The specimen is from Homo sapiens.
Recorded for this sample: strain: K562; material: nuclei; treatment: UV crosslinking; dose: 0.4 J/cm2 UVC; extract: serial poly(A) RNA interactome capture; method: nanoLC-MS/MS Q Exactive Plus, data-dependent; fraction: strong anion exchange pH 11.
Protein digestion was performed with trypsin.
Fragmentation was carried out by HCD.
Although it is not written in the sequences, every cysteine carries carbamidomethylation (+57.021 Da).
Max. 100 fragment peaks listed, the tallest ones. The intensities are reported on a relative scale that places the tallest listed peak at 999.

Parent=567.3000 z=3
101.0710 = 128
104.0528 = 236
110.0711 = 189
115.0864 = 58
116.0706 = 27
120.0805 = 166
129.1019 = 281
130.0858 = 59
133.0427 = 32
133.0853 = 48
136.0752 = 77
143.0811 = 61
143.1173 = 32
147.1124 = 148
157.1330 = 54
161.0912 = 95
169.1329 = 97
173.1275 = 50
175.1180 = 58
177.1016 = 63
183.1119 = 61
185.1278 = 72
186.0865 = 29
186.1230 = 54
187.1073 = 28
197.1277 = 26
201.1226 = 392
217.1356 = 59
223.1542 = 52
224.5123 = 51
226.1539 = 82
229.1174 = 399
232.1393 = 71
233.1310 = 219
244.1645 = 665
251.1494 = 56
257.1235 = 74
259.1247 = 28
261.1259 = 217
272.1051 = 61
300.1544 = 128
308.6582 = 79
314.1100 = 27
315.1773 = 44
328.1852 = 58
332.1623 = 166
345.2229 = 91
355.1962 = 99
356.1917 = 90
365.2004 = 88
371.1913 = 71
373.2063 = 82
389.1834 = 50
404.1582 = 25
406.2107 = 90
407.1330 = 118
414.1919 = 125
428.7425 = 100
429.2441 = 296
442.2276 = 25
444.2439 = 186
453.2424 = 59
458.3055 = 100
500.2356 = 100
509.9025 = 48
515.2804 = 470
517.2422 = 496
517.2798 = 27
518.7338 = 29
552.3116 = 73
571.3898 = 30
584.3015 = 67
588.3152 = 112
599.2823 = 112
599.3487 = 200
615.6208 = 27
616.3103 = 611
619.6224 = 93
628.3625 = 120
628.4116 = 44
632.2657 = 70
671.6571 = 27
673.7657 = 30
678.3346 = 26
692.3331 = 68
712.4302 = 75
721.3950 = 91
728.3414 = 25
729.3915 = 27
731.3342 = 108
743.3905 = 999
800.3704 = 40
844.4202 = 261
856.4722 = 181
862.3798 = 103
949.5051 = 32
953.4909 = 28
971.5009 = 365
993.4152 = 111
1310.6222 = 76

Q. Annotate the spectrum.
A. 147.1124 [y1+] | 244.1645 [y2+] | 373.2063 [y3+] | 187.1073 [y3++] | 444.2439 [y4+] | 515.2804 [y5+] | 628.3625 [y6+] | 743.3905 [y7+] | 856.4722 [y8+] | 428.7425 [y8++] | 971.5009 [y9+] | 729.3915 [b7+] | 844.4202 [b8+] | 129.1019 [y1-H2O+] | 130.0858 [y1-NH3+] | 226.1539 [y2-H2O+] | 355.1962 [y3-H2O+] | 953.4909 [y9-H2O+] | 217.1356 [a2+] | 300.1544 [int N[+0.9840]LA] | 328.1852 [int VDI] | 371.1913 [int N[+0.9840]LAA] | 442.2276 [int QVVD] | 101.0710 [Imm-Q] | 104.0528 [Imm-M]

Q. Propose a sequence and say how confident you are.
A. MIASQVVDIN[+0.9840]LAAEPK (confidence 99%)

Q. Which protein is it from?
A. Heterogeneous nuclear ribonucleoprotein C-like 1 (HNRNPCL1, O60812), residues 74 to 89; the same sequence is also encoded elsewhere (other genes: 2).